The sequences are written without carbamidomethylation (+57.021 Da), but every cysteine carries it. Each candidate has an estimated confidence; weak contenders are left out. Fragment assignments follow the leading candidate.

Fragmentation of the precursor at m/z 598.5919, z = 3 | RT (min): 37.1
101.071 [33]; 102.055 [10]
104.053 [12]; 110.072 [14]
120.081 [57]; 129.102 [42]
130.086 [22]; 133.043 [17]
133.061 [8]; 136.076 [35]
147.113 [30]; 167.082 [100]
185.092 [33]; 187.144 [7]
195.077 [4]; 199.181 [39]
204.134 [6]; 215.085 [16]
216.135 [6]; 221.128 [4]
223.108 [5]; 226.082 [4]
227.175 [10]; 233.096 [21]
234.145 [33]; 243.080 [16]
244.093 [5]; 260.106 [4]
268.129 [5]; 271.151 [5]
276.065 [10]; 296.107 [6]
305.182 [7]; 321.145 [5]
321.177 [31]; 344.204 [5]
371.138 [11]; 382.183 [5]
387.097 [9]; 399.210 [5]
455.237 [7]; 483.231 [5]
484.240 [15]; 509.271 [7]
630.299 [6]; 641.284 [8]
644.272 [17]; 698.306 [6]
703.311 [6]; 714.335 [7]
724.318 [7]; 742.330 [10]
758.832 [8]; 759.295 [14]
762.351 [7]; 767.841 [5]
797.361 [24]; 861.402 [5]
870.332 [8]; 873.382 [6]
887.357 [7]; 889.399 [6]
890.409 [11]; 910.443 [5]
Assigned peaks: y1 147.113, y2 234.145, y3 321.177, y4 484.240, y5 644.272, y6 759.295, y7 887.357, y11++ 703.311, y1-H2O 129.102, y1-NH3 130.086, y2-H2O 216.135, y7-NH3 870.332, y12-NH3++ 758.832, b2-H2O 243.080, b3-H2O 371.138, b5-H2O 641.284, b5-H2O++ 321.145, b6-H2O 742.330, b7-H2O 889.399, a1 102.055, a2 233.096, internal-QD 244.093, internal-MQ 260.106, internal-NR 271.151, internal-DC 276.065, internal-QNR 399.210, imm. Q 101.071, imm. M 104.053, imm. F 120.081, imm. C(cam) 133.043, imm. Y 136.076
Peptide matches:
1. EMQNRTFQDCYSSK [almost certain]
Theoretical neutral mass: 1792.7509 Da | Error: +1.7 ppm | Matched intensity: 56% | Bond coverage: 8 of 13 | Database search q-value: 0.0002 | Measured neutral mass: 1792.754 Da

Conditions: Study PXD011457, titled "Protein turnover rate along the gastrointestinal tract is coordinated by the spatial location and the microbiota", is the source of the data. In terms of species, the sample is from Mus musculus. Sample details: fraction: SAX fraction pH 11. Protease: trypsin. Frag. method: HCD.